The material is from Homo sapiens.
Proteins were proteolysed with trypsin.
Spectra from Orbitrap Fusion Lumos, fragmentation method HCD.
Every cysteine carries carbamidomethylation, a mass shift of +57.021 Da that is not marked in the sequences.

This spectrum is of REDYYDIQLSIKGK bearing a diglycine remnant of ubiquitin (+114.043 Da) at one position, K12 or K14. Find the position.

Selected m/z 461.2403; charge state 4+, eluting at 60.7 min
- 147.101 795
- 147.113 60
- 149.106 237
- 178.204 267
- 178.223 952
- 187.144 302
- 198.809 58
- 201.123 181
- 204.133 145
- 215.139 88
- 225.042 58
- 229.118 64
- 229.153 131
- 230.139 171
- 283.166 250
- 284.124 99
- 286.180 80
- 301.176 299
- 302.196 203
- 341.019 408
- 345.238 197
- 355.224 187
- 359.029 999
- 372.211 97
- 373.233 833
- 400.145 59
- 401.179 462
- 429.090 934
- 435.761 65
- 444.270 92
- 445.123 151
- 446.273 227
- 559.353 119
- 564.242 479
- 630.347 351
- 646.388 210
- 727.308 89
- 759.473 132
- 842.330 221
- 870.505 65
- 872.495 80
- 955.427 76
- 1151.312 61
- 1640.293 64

The ions y1 at 147.113 and y2 at 204.133 fit K12 and not K14. Assigned site K12: REDYYDIQLSIK(gg)GK.

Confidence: confident
Peak labels: 147.113 (y1), 204.133 (y2), 401.179 (b3), 435.761 (y7-NH3(2+)), 444.270 (y7(2+)), 446.273 (y3), 559.353 (y4), 564.242 (b4), 646.388 (y5), 727.308 (b5), 759.473 (y6), 842.330 (b6), 870.505 (y7-NH3), 955.427 (b7)